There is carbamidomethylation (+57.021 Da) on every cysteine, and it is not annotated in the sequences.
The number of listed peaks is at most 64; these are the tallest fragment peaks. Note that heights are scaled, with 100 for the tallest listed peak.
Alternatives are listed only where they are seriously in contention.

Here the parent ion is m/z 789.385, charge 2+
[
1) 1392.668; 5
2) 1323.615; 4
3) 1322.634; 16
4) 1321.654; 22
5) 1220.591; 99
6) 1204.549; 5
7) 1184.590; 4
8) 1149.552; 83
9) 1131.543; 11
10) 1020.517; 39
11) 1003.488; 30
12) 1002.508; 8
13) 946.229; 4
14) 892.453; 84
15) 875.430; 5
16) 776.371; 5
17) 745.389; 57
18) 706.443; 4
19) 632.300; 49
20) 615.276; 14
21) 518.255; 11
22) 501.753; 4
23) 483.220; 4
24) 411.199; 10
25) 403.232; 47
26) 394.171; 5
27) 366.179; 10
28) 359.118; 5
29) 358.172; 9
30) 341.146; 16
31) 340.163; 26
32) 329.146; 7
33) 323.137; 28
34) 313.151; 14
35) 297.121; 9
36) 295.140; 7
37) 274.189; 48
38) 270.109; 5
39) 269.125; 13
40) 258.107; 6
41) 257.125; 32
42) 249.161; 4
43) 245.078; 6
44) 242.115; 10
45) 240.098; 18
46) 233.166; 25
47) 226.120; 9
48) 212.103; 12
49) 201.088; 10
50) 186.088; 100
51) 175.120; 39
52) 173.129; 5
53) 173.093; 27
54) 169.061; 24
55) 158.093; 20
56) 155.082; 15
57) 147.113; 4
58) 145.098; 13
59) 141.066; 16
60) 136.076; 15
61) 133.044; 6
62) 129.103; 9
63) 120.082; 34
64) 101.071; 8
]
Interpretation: ANATAEQFINDEVR
Conf.: near certain, 99%
Mods: none
Ions assigned:
[
1) 1392.668; 5 y_12
2) 1323.615; 4 ?
3) 1322.634; 16 ?
4) 1321.654; 22 y_11
5) 1220.591; 99 y_10
6) 1204.549; 5 ?
7) 1184.590; 4 ?
8) 1149.552; 83 y_9
9) 1131.543; 11 y_9-H2O
10) 1020.517; 39 y_8
11) 1003.488; 30 y_8-NH3
12) 1002.508; 8 y_8-H2O
13) 946.229; 4 ?
14) 892.453; 84 y_7
15) 875.430; 5 y_7-NH3
16) 776.371; 5 ?
17) 745.389; 57 y_6
18) 706.443; 4 ?
19) 632.300; 49 y_5
20) 615.276; 14 y_5-NH3
21) 518.255; 11 y_4
22) 501.753; 4 y_8-H2O++
23) 483.220; 4 ?
24) 411.199; 10 b_5-H2O
25) 403.232; 47 y_3
26) 394.171; 5 ?
27) 366.179; 10 ?
28) 359.118; 5 internal NDE
29) 358.172; 9 b_4
30) 341.146; 16 b_4-NH3
31) 340.163; 26 b_4-H2O
32) 329.146; 7 internal AEQ
33) 323.137; 28 ?
34) 313.151; 14 ?
35) 297.121; 9 ?
36) 295.140; 7 ?
37) 274.189; 48 y_2
38) 270.109; 5 ?
39) 269.125; 13 ?
40) 258.107; 6 internal EQ
41) 257.125; 32 b_3
42) 249.161; 4 ?
43) 245.078; 6 internal DE
44) 242.115; 10 ?
45) 240.098; 18 b_3-NH3
46) 233.166; 25 ?
47) 226.120; 9 ?
48) 212.103; 12 ?
49) 201.088; 10 internal AE
50) 186.088; 100 b_2
51) 175.120; 39 y_1
52) 173.129; 5 ?
53) 173.093; 27 internal AT
54) 169.061; 24 b_2-NH3
55) 158.093; 20 a_2
56) 155.082; 15 internal AT-H2O
57) 147.113; 4 ?
58) 145.098; 13 internal AT-CO
59) 141.066; 16 ?
60) 136.076; 15 ?
61) 133.044; 6 ?
62) 129.103; 9 ?
63) 120.082; 34 Imm-F
64) 101.071; 8 Imm-Q
]

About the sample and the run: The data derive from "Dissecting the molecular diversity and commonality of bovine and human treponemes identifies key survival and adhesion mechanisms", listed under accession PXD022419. Sample details: organism: Treponema sp. T19; material: cell pellet. Proteins were digested with trypsin. Analysis was carried out on Q Exactive.